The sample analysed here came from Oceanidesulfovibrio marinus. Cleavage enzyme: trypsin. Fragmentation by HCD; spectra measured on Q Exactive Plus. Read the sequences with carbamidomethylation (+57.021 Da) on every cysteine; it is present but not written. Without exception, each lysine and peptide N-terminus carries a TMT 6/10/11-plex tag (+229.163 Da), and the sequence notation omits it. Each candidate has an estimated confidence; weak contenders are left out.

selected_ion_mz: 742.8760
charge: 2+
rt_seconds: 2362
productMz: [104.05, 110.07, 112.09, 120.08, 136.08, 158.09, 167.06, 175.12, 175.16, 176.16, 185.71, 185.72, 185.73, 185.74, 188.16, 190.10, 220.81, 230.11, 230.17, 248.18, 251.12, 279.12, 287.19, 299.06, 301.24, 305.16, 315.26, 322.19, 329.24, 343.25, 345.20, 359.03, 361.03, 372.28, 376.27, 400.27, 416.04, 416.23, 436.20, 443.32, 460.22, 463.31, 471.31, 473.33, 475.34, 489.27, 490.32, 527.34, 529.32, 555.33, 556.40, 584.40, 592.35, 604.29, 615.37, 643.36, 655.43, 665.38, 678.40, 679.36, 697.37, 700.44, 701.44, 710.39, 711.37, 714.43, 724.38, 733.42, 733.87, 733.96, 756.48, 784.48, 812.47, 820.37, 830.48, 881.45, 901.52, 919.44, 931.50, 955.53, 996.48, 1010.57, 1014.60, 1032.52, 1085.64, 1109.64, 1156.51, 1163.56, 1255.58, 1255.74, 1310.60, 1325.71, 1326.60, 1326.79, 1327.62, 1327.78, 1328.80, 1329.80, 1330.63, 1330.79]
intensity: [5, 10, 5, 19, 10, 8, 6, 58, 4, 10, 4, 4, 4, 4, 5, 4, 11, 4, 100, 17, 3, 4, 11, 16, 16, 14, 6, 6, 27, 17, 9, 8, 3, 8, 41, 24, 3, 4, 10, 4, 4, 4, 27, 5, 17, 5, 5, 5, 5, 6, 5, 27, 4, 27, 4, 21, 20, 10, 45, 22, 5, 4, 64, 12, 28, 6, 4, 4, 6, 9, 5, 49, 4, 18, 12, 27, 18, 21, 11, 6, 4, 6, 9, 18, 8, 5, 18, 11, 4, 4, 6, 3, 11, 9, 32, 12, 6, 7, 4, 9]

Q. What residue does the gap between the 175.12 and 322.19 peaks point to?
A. The gap equals 147.07 and corresponds to phenylalanine (F), which has a residue mass of 147.07.

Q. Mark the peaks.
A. 175.12 y1, 322.19 y2, 665.38 y5, 881.45 y7, 996.48 y8, 1156.51 y9, 329.24 b1, 489.27 b2, 604.29 b3, 820.37 b5, 919.44 b6, 1032.52 b7, 1163.56 b8, 158.09 y1-NH3, 305.16 y2-NH3, 436.20 y3-NH3, 301.24 a1, 733.87 parent-H2O(2+), 104.05 Imm-M, 112.09 Imm-R-NH3, 120.08 Imm-F, 230.17 cleaved tag

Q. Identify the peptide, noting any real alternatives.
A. VCDSEVIMFR
Reliability: 99%

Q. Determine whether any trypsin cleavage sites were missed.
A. There are none.